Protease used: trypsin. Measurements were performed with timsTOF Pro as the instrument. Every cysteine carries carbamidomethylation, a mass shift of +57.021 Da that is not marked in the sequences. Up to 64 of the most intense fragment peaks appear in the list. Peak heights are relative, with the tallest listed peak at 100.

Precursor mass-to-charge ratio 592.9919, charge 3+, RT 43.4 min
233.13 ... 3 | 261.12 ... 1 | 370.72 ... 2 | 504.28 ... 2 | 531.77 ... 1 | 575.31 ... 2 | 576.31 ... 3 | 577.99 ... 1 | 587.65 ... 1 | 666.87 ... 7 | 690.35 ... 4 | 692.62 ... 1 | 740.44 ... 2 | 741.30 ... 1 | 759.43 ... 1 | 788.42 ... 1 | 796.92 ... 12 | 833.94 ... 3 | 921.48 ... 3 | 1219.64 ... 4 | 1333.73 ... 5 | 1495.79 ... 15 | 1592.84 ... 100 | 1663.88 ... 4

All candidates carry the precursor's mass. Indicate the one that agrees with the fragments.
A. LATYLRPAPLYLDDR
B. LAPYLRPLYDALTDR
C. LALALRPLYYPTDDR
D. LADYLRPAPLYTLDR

B fits best. A count of matched b and y ions gives 3 for A, 9 for B, 3 for C and 5 for D.

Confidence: firm, 99%
Peak annotations:
- 233.13: internal PY-CO
- 261.12: internal PY
- 504.28: y4
- 575.31: y5
- 666.87: y11^2+
- 690.35: y6
- 740.44: internal PYLRPL
- 788.42: y13-NH3^2+
- 796.92: y13^2+
- 1219.64: y10
- 1495.79: y12
- 1592.84: y13
- 1663.88: y14